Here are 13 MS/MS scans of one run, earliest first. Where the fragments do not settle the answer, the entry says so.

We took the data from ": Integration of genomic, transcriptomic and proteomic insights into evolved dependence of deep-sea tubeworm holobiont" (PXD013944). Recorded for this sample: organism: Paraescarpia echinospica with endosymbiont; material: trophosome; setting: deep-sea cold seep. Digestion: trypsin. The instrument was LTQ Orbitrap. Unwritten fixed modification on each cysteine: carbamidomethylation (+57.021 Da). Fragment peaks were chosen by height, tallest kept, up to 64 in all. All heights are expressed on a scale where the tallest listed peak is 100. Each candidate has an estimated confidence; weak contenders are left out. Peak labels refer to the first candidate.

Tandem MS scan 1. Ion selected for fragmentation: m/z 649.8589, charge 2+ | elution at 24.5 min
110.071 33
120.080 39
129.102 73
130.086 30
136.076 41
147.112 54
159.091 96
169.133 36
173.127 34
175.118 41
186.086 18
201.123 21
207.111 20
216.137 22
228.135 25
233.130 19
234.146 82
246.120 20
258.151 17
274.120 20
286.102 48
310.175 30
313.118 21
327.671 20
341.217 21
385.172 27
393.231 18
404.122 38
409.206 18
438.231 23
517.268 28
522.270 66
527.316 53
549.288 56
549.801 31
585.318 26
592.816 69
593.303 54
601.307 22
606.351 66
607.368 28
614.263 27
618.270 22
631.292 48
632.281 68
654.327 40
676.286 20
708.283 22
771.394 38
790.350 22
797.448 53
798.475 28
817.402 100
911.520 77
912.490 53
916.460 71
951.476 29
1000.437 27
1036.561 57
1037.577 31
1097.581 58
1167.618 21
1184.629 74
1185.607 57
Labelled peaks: 129.102 (y1-H2O) | 130.086 (y1-NH3) | 147.112 (y1) | 159.091 (imm. W) | 173.127 (a2) | 201.123 (b2) | 216.137 (y2-H2O) | 234.146 (y2) | 527.316 (y5) | 549.288 (y9 2+) | 592.816 (y10 2+) | 771.394 (b6) | 797.448 (y7) | 911.520 (y8) | 1097.581 (y9) | 1184.629 (y10)
Shortlist:
  ISWNNRPPVSK selected as M+1 (0.99)
PTMs: none; Theoretical neutral mass: 1296.6939 Da; Order not shown by the fragments: N5-R6, P7-V9

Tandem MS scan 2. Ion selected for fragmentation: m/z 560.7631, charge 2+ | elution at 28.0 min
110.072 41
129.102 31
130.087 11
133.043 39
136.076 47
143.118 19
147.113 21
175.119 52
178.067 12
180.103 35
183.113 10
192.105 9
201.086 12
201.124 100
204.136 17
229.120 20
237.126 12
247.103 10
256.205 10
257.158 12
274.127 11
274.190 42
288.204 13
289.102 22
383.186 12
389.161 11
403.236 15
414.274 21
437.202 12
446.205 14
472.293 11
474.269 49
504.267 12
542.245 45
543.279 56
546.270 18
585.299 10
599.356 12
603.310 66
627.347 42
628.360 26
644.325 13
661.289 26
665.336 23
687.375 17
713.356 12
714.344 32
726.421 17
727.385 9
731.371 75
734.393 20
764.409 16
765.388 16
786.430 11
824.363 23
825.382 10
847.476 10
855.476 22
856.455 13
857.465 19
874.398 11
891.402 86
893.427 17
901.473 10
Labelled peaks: 133.043 (imm. C(cam)) | 175.119 (y1) | 201.124 (a2) | 229.120 (b2) | 257.158 (y2-NH3) | 274.190 (y2) | 403.236 (y3) | 437.202 (y7-H2O 2+) | 446.205 (y7 2+) | 474.269 (y4) | 585.299 (y5-H2O) | 603.310 (y5) | 713.356 (y6-H2O) | 714.344 (y6-NH3) | 731.371 (y6) | 891.402 (y7)
Shortlist:
  DLCQEAEVR selected as M+1 (0.99)
PTMs: only the fixed ones; Theoretical neutral mass: 1118.5026 Da; Order not shown by the fragments: D1-L2

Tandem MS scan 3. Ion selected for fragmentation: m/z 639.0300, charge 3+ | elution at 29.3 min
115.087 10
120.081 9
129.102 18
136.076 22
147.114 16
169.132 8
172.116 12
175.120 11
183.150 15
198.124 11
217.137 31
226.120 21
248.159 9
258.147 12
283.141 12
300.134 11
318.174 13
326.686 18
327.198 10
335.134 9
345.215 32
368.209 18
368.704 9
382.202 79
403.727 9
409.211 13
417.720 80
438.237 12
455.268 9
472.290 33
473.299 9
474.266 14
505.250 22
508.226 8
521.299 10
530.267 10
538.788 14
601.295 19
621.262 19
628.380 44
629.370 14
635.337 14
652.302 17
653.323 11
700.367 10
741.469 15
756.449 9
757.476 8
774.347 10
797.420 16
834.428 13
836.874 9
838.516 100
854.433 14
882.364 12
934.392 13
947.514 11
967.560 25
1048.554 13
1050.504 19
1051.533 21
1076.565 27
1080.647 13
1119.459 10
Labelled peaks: 175.120 (y1) | 318.174 (b5 2+) | 382.202 (b6 2+) | 409.211 (b7-NH3 2+) | 417.720 (b7 2+) | 455.268 (y4-NH3) | 472.290 (y4) | 474.266 (b8 2+) | 508.226 (QHNQ internal) | 521.299 (b4) | 530.267 (b9-NH3 2+) | 538.788 (b9 2+) | 628.380 (y6) | 635.337 (b5) | 741.469 (y7) | 834.428 (b7) | 838.516 (y8) | 947.514 (b8) | 967.560 (y9) | 1076.565 (b9) | 1080.647 (y10)
Shortlist:
  RVQHNQALEPIGVPVTR selected as M+1 (0.99)
PTMs: none; Theoretical neutral mass: 1913.0595 Da; Order not shown by the fragments: R1-H4, G12-V13, P14-T16

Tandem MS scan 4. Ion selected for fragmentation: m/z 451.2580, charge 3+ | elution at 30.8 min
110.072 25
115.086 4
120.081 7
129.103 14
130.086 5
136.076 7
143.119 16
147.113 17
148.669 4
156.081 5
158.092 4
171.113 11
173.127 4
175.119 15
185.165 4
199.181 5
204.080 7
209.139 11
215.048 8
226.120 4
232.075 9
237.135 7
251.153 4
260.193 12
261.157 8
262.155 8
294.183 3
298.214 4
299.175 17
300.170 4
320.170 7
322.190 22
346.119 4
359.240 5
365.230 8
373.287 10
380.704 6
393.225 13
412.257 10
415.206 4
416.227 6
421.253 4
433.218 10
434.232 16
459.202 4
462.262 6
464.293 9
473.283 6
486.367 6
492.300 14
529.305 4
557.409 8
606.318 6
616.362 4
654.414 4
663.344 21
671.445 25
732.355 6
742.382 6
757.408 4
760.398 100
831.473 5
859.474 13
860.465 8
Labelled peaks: 110.072 (imm. H) | 143.119 (a2) | 158.092 (y1-NH3) | 171.113 (b2) | 175.119 (y1) | 262.155 (y2) | 322.190 (ALH internal) | 380.704 (y8 2+) | 393.225 (AALH internal) | 462.262 (y4) | 492.300 (b5) | 606.318 (y6) | 663.344 (y7) | 742.382 (y8-H2O) | 760.398 (y8) | 859.474 (y9)
Shortlist:
  VAALHVPGGSSLSR selected as M+1 (0.99)
PTMs: none; Theoretical neutral mass: 1349.7415 Da; Order not shown by the fragments: V1-A2, A3-H5, G9-S10, S11-L12

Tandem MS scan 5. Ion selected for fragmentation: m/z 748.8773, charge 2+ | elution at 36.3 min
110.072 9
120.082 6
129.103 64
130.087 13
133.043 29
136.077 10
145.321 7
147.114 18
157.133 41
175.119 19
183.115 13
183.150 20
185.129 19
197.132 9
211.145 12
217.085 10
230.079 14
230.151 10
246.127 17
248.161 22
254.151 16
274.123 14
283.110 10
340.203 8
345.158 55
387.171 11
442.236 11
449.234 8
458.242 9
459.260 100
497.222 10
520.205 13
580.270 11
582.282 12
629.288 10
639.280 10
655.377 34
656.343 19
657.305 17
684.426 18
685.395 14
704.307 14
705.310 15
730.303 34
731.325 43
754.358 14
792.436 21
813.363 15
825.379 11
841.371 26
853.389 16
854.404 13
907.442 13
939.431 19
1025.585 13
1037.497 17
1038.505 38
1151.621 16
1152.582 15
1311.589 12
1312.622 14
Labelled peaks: 110.072 (imm. H) | 129.103 (y1-H2O) | 130.087 (y1-NH3) | 133.043 (imm. C(cam)) | 147.114 (y1) | 157.133 (a2) | 185.129 (b2) | 230.151 (y2-H2O) | 248.161 (y2) | 345.158 (b3) | 442.236 (y4-NH3) | 458.242 (b4) | 459.260 (y4) | 655.377 (y6) | 704.307 (b6) | 705.310 (b6 13C) | 792.436 (y7) | 841.371 (b7) | 1037.497 (b9) | 1038.505 (y9)
Shortlist:
  AICIMDHPVPNTK selected as M+1 (0.99)
PTMs: only the fixed ones; Theoretical neutral mass: 1494.7323 Da; Order not shown by the fragments: A1-I2, M5-D6, P8-V9, P10-N11

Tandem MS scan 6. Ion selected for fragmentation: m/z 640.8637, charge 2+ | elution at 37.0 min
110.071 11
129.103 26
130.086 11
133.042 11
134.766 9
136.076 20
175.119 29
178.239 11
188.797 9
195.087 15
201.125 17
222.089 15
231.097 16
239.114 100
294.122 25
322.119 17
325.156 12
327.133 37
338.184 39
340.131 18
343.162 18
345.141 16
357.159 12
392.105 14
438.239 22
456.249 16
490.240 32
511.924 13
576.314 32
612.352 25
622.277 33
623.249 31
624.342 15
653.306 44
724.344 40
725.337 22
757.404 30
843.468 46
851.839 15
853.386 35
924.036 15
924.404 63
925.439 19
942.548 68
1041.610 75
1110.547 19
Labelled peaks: 110.071 (imm. H) | 175.119 (y1) | 239.114 (b2) | 338.184 (b3) | 343.162 (VNE internal) | 843.468 (y8) | 942.548 (y9) | 1041.610 (y10)
Shortlist:
  THVVNEALGALR selected as M+1 (0.80)

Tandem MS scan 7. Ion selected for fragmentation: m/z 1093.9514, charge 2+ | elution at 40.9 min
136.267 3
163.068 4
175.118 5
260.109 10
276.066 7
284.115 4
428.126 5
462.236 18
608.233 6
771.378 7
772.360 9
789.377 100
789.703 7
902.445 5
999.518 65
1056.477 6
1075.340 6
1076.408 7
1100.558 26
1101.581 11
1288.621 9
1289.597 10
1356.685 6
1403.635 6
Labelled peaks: 175.118 (y1) | 260.109 (b2) | 276.066 (CD internal) | 462.236 (y4) | 771.378 (y7-H2O) | 772.360 (y7-NH3) | 789.377 (y7) | 902.445 (y8) | 999.518 (y9) | 1100.558 (y10) | 1288.621 (y12) | 1403.635 (y13)
Shortlist:
  VCDCTM(+15.99)DGMTPIPTEGTER selected as M+1 (0.99)
PTMs: oxidation on M6; Theoretical neutral mass: 2184.8796 Da; Order not shown by the fragments: V1-C2, D3-M6, G8-M9, P13-E15, G16-E18

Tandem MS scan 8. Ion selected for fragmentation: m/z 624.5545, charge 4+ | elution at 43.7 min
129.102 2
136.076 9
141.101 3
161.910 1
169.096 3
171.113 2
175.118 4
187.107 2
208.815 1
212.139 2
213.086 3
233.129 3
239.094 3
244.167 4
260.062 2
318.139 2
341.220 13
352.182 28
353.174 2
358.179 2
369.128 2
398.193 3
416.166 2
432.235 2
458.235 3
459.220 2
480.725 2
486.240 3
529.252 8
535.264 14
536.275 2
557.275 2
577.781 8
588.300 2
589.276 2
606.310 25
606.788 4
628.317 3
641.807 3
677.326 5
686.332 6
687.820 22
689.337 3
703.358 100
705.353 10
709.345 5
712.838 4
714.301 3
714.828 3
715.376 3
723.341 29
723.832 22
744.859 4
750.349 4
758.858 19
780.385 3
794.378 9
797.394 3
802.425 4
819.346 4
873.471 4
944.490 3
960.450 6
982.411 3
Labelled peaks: 136.076 (imm. Y) | 141.101 (PA-CO internal) | 169.096 (PA internal) | 171.113 (AV internal) | 175.118 (y1) | 352.182 (y6 2+) | 358.179 (YPP internal) | 535.264 (y4) | 588.300 (y5-H2O) | 589.276 (y5-NH3) | 606.310 (y5) | 686.332 (y6-NH3) | 703.358 (y6) | 802.425 (y7) | 873.471 (y8) | 944.490 (y9)
Shortlist:
  NKEMLNDYPPYGQAAVPASCLR selected as M+1 (0.85)
PTMs: only the fixed ones; Theoretical neutral mass: 2493.1781 Da; Order not shown by the fragments: N1-Q13, S19-L21

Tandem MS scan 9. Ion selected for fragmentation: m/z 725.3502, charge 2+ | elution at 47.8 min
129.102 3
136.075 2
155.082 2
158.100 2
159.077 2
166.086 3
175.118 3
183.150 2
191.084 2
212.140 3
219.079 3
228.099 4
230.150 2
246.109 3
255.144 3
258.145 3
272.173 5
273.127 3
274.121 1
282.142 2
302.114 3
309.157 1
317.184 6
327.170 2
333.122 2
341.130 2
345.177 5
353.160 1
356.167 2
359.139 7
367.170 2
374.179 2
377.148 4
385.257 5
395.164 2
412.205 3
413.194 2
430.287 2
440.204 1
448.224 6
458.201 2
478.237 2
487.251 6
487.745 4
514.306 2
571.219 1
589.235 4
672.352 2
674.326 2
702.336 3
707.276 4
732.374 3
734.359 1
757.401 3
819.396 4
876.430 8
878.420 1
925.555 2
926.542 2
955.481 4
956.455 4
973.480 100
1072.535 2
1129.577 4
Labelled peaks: 155.082 (PG internal) | 159.077 (TG internal) | 175.118 (y1) | 191.084 (a2) | 219.079 (b2) | 228.099 (STG-H2O internal) | 246.109 (STG internal) | 255.144 (y2-NH3) | 258.145 (TGV internal) | 272.173 (y2) | 302.114 (b3-H2O) | 345.177 (STGV internal) | 359.139 (b4-H2O) | 377.148 (b4) | 385.257 (y3) | 458.201 (b5-H2O) | 478.237 (y9-H2O 2+) | 487.251 (y9 2+) | 514.306 (y4) | 732.374 (y6) | 819.396 (y7) | 876.430 (y8) | 955.481 (y9-H2O) | 956.455 (y9-NH3) | 973.480 (y9) | 1072.535 (y10) | 1129.577 (y11)
Shortlist:
  MSTGVPGSSMELPR selected as M+1 (0.99)
PTMs: none; Theoretical neutral mass: 1447.6799 Da; Order not shown by the fragments: M1-S2, S9-M10

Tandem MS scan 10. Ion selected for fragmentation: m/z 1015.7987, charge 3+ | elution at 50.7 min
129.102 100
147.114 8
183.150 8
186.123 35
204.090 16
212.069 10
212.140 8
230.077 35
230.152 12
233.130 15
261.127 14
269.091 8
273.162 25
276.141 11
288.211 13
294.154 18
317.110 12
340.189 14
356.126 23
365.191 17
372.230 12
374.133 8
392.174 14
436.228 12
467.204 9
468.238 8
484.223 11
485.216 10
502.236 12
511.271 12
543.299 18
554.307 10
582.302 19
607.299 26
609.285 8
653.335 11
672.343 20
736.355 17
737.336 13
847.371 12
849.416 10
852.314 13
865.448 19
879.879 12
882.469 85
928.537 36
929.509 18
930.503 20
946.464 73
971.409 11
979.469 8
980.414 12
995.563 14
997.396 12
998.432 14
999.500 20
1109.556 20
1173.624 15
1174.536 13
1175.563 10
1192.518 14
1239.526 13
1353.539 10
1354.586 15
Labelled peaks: 129.102 (y1-H2O) | 147.114 (y1) | 212.069 (b2-H2O) | 230.077 (b2) | 261.127 (y2-NH3) | 317.110 (b3) | 340.189 (PLE internal) | 356.126 (b4-H2O) | 365.191 (y3) | 374.133 (b4) | 436.228 (y4) | 484.223 (b5-H2O) | 502.236 (b5) | 607.299 (y6) | 849.416 (y8) | 946.464 (y9) | 980.414 (b9) | 1239.526 (b22-NH3 2+) | 1353.539 (b12)
Shortlist:
  DNSGKPYMSEEDM(+15.99)KEIDLPLEGNASMK selected as M+1 (0.85)
PTMs: oxidation on M13; Theoretical neutral mass: 3043.3461 Da; Order not shown by the fragments: D1-N2, P6-S9, E10-D12, M13-L18, L20-E21, G22-N23, S25-M26

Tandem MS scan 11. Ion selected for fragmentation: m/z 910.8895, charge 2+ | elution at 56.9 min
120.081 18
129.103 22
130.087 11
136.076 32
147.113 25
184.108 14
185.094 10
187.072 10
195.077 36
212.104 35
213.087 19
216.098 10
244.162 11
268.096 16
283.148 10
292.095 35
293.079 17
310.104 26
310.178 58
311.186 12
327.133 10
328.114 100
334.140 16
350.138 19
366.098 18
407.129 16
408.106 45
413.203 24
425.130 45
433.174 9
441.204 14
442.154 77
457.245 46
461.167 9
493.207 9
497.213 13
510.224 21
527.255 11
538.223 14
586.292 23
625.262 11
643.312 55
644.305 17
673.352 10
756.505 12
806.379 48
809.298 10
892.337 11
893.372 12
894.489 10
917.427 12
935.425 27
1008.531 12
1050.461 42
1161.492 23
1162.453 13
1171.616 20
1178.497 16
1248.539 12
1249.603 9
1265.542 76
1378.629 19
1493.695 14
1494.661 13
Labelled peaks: 120.081 (imm. F) | 129.103 (y1-H2O) | 130.087 (y1-NH3) | 136.076 (imm. Y) | 147.113 (y1) | 184.108 (a2) | 185.094 (PD-CO internal) | 187.072 (GE internal) | 195.077 (b2-NH3) | 212.104 (b2) | 213.087 (PD internal) | 216.098 (SQ internal) | 310.104 (b3-NH3) | 310.178 (y2) | 327.133 (b3) | 328.114 (PDD internal) | 334.140 (GEF internal) | 350.138 (EYG internal) | 425.130 (b4-NH3) | 441.204 (PDDI internal) | 442.154 (b4) | 457.245 (y3) | 538.223 (b5-NH3) | 586.292 (y4) | 625.262 (b6-NH3) | 643.312 (y5) | 806.379 (y6) | 917.427 (y7-H2O) | 935.425 (y7) | 1050.461 (y8) | 1161.492 (y9-NH3) | 1178.497 (y9) | 1248.539 (y10-NH3) | 1265.542 (y10) | 1378.629 (y11)
Shortlist:
  NPDDISQDEYGEFYK selected as M+1 (0.99)
PTMs: none; Theoretical neutral mass: 1818.7584 Da; Order not shown by the fragments: N1-P2

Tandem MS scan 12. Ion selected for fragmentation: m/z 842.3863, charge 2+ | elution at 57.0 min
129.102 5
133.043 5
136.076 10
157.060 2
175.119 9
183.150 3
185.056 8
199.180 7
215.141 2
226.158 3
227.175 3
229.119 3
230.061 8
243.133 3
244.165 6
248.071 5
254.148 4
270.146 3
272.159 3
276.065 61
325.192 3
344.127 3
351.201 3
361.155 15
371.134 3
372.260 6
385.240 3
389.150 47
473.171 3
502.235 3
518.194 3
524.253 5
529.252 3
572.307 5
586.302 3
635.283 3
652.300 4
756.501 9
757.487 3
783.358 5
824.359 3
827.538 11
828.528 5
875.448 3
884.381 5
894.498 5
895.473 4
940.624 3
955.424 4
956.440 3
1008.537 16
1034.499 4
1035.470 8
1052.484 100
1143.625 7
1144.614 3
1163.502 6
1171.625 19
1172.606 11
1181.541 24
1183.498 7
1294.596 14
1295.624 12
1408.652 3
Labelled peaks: 133.043 (a1) | 136.076 (imm. Y) | 175.119 (y1) | 199.180 (IL-CO internal) | 215.141 (LE-CO internal) | 227.175 (IL internal) | 229.119 (DI internal) | 243.133 (LE internal) | 248.071 (a2) | 270.146 (PAT internal) | 276.065 (b2) | 361.155 (a3) | 371.134 (b3-H2O) | 389.150 (b3) | 502.235 (b4) | 524.253 (y4) | 635.283 (y5-NH3) | 652.300 (y5) | 783.358 (y6) | 884.381 (y7) | 955.424 (y8) | 1035.470 (y9-NH3) | 1052.484 (y9) | 1163.502 (y10-H2O) | 1181.541 (y10) | 1294.596 (y11)
Shortlist:
  CDILEPATMQGYER selected as M+1 (0.99)
PTMs: only the fixed ones; Theoretical neutral mass: 1681.7440 Da; Order not shown by the fragments: C1-D2, G11-E13

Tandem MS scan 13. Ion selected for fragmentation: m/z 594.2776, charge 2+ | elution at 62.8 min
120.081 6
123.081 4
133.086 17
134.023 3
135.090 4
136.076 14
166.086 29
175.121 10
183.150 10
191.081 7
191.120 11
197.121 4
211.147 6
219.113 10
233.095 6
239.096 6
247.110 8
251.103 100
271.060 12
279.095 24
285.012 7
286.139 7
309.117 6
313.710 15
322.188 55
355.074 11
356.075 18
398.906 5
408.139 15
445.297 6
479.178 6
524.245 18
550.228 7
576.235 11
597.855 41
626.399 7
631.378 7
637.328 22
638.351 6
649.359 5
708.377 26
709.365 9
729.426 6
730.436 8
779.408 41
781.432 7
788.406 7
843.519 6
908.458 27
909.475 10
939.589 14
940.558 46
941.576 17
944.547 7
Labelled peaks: 120.081 (imm. F) | 136.076 (imm. Y) | 175.121 (y1) | 251.103 (a2) | 279.095 (b2) | 322.188 (y2) | 408.139 (b3) | 479.178 (b4) | 524.245 (y4) | 637.328 (y5) | 708.377 (y6) | 779.408 (y7) | 908.458 (y8)
Shortlist:
  DYEAALSDFR selected as M+1 (0.99)
PTMs: none; Theoretical neutral mass: 1185.5302 Da; Order not shown by the fragments: D1-Y2, S7-D8